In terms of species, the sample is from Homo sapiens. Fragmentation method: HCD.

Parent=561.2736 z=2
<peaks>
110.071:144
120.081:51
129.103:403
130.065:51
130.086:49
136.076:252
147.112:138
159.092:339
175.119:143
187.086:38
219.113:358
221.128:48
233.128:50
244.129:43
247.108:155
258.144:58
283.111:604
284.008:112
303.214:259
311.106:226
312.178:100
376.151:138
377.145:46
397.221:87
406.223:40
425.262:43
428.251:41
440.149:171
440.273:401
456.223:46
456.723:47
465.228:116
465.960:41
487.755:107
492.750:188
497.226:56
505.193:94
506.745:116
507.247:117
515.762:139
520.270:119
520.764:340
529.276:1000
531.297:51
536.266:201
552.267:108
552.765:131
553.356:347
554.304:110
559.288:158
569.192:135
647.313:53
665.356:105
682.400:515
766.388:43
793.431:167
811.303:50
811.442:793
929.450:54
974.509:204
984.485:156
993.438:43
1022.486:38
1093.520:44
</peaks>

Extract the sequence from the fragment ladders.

For the precursor at m/z 561.2736 in charge state 2+, the neutral mass is 1120.533 Da.

y ions in order from the C-terminus, measured from water plus a proton (19.018):
y1 147.112: +128.094 = K
y2 303.214: +156.102 = R
y3 440.273: +137.059 = H
y4 553.356: +113.083 = L/I
y5 682.400: +129.044 = E
y6 811.442: +129.042 = E
y7 974.509: +163.067 = Y
Beyond the last y ion, up to the whole peptide (MH+): 147.03 = M(+15.99)

b ladder, starting at 1.007 for a proton, read from the N-terminus:
b2 311.106: +310.099 = a gap, perhaps M(+15.99) + Y
b3 440.149: +129.043 = E
b4 569.192: +129.043 = E

The match is the peptide M[Oxidation]YEEIHRK. Its calculated mass is 1120.534 Da. The steps do not tell L from I, so the letters chosen there are not shown by the ladders.

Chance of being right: 99%
Interpreted peaks: 529.276 (precursor-CH4SO^2+), 811.442 (y6), 283.111 (a2), 682.400 (y5), 129.103 (y1-H2O), 440.273 (y3), 553.356 (y4), 303.214 (y2), 136.076 (immonium Y), 311.106 (b2), 974.509 (y7), 440.149 (b3), 793.431 (y6-H2O), 247.108 (b2-CH4SO), 110.071 (immonium H), 147.112 (y1), 376.151 (b3-CH4SO), 569.192 (b4), 552.765 (precursor-NH3^2+), 552.267 (precursor-H2O^2+), 487.755 (y7^2+), 505.193 (b4-CH4SO), 397.221 (y6-H2O^2+), 130.086 (y1-NH3), 406.223 (y6^2+)